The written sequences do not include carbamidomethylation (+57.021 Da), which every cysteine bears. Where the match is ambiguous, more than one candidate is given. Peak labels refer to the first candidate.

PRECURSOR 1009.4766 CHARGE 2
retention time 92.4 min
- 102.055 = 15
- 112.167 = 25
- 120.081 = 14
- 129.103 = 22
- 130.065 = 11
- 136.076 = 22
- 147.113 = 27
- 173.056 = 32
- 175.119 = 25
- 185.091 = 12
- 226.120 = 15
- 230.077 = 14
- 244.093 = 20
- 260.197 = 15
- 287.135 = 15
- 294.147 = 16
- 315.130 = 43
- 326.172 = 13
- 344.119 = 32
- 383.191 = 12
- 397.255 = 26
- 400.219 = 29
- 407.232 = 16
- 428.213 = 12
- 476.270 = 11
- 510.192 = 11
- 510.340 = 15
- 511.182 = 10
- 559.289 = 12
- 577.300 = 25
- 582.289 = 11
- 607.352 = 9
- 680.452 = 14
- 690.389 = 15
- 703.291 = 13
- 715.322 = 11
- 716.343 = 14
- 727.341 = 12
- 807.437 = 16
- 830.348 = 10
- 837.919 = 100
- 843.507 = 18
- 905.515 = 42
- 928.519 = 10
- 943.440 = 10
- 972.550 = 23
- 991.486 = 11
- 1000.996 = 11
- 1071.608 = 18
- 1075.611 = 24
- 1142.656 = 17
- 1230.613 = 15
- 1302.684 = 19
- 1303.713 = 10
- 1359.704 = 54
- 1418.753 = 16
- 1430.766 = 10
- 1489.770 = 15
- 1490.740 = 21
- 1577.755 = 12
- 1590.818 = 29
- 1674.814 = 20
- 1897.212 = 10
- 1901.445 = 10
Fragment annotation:
ion	m/z
y15++	837.92
y12	1359.70
b1	173.06
b3	344.12
y1	147.11
y3	397.26
y8	972.55
Imm-Y	136.08
y1-H2O	129.10
y13	1490.74
y15	1674.81
y11	1302.68
y7	843.51
y9	1071.61
y10	1142.66
Imm-E	102.06
y4	510.34
y2	260.20
b2	230.08
y6	680.45
int(PS)	185.09
b5-H2O	510.19
b5-NH3	511.18
ID: [Carbamyl]-EGNPSMGCAVEYAVLHLK
Match confidence: fairly high
Monoisotopic mass: 2016.9397 Da | Share of listed intensity explained: 46% | Backbone bonds with an ion: 15 of 17

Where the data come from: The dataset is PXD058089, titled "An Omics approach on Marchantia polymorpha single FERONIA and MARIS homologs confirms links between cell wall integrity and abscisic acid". This sample is of Marchantia polymorpha origin. The sample: run type: fraction series; material: thallus with rhizoids; pooled conditions: Tak-1, Tak-2, Mpfer-1, Mpmri-1; extract: strong cation exchange fractionation; fraction: SCX fraction 5. Digest: trypsin. Fragmentation by HCD; spectra measured on Q Exactive Plus.